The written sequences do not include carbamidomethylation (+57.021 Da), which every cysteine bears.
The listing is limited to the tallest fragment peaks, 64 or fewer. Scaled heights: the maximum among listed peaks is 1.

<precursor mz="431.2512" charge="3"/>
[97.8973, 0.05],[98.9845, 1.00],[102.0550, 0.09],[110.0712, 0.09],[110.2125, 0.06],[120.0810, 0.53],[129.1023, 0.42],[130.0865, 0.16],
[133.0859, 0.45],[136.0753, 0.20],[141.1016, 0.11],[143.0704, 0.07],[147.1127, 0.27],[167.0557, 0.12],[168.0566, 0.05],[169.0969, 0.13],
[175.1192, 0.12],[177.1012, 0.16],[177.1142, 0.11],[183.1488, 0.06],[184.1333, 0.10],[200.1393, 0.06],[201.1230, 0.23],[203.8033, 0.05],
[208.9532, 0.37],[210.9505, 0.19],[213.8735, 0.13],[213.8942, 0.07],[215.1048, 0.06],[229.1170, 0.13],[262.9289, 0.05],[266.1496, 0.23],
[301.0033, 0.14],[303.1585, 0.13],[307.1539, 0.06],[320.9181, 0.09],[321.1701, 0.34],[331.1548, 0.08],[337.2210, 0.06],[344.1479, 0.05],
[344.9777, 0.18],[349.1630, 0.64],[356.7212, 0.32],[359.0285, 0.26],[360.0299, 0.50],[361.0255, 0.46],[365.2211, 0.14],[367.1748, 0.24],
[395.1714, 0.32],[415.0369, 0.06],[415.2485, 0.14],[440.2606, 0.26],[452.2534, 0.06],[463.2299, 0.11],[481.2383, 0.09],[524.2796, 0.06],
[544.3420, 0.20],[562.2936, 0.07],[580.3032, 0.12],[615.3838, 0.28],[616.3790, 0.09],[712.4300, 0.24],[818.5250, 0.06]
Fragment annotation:
147.1127	y1 +K
544.3420	y6
615.3838	y7 +A
712.4300	y8 +P
356.7212	y8²⁺
481.2383	b5
580.3032	b6 +V
129.1023	y1-H2O
130.0865	y1-NH3
463.2299	b5-H2O
562.2936	b6-H2O
Match: QSPPAVPALGAGVK (confidence 90%)
Elemental formula: C58H98N16O17 | Calculated mass: 1290.7296 Da | Intensity explained: 19% | Backbone bonds with an ion: 5 of 13 | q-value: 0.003 | Protein match: Tumor protein p73 (TP73, O15350) | Protein positions: 332-345 | Observed mass: 1290.732 Da

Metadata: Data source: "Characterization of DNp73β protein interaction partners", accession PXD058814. The sample was sourced from Homo sapiens. Co-IP eluted from Sepharose beads in SDS/DTT; reduction, alkylation, SP3 bead clean-up and overnight trypsin digestion; peptides separated on Ultimate 3000 nanoLC and analysed by data-dependent acquisition on Q Exactive instruments. Recorded for this sample: strain: Saos-2; material: cells; genotype: adenoviral overexpression of DNp73beta; extract: co-immunoprecipitate. Proteins were subjected to digestion with trypsin. Spectra from Q Exactive HF, fragmentation method HCD.